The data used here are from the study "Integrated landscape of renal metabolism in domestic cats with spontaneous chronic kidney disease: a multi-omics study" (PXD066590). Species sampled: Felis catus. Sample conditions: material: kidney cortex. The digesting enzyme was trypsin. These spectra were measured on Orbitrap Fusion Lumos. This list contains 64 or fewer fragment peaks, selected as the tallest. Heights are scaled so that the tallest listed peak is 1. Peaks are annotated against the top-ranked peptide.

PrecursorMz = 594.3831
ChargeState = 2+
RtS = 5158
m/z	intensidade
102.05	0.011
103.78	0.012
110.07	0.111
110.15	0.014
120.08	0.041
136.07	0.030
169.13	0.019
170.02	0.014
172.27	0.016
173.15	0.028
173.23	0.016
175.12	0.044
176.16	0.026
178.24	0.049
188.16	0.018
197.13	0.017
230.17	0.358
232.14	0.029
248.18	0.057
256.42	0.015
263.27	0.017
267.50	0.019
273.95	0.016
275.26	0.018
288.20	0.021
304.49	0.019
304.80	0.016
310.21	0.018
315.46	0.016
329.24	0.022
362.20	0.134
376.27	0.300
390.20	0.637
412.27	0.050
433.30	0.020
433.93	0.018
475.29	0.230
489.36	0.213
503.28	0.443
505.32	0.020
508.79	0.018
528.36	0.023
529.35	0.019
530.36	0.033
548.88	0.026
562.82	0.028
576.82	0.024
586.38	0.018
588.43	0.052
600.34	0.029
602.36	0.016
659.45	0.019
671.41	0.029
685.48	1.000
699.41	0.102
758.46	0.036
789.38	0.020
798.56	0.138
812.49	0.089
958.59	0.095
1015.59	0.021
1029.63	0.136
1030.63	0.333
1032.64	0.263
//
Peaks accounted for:
| m/z | ion |
|---|---|
| 376.27 | y(1)+ +K(tmt) |
| 489.36 | y(2)+ +I |
| 588.43 | y(3)+ +V |
| 798.56 | y(5)+ +PL |
| 390.20 | b(3)+ +LFE |
| 600.34 | b(5)+ +PL |
| 699.41 | b(6)+ +V |
| 812.49 | b(7)+ +I |
| 362.20 | a(3)+ |
| 671.41 | a(6)+ |
| 310.21 | int PLV |
| 102.05 | immonium E |
| 120.08 | immonium F |
| 230.17 | cleaved tag |
Matches:
#1 LFEPLVIK(tmt) (medium)
#2 LFELPVIK(tmt) (very low)
Precursor neutral mass: 1186.752 Da